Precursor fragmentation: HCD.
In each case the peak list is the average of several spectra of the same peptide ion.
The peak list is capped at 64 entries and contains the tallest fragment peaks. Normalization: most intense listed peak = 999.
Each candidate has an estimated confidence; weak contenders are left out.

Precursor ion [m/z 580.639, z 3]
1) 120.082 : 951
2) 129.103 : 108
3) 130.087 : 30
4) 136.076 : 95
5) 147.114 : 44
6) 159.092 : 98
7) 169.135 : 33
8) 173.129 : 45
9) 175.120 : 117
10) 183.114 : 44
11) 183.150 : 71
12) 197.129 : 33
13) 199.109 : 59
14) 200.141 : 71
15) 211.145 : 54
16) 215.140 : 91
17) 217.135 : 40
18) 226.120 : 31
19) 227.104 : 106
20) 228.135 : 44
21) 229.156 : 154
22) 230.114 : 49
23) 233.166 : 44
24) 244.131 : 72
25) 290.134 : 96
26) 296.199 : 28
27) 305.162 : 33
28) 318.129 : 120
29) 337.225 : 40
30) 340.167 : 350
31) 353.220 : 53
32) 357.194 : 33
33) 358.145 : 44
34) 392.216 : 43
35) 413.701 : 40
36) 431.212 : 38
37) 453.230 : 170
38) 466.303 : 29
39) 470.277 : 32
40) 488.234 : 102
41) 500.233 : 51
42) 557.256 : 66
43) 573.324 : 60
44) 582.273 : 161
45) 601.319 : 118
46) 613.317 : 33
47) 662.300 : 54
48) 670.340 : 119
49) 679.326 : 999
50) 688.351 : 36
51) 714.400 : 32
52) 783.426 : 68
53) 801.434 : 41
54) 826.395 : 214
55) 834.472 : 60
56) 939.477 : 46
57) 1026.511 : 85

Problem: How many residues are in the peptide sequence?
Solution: The peptide is 14 residues long.

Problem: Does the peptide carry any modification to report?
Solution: Modifications to report: none.

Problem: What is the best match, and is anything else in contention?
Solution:
#1 MWIGIISLFPEMFR, probability 0.99

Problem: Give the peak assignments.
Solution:
* 120.082 = F immonium
* 159.092 = W immonium
* 175.120 = y1
* 199.109 = internal PE-CO
* 227.104 = internal PE
* 290.134 = a2
* 305.162 = y2-NH3
* 318.129 = b2
* 340.167 = y5²⁺
* 357.194 = internal WIG
* 358.145 = internal PEM
* 413.701 = y6²⁺
* 431.212 = b3
* 453.230 = y3
* 470.277 = internal WIGI
* 488.234 = b4
* 573.324 = a5
* 582.273 = y4
* 601.319 = b5
* 662.300 = y5-NH3
* 679.326 = y5
* 714.400 = b6
* 783.426 = b7-H2O
* 801.434 = b7
* 826.395 = y6
* 939.477 = y7
* 1026.511 = y8

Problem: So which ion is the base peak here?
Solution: The annotation at m/z 679.326 is y5, which stands for the last 5 residues (PEMFR), charge 1+.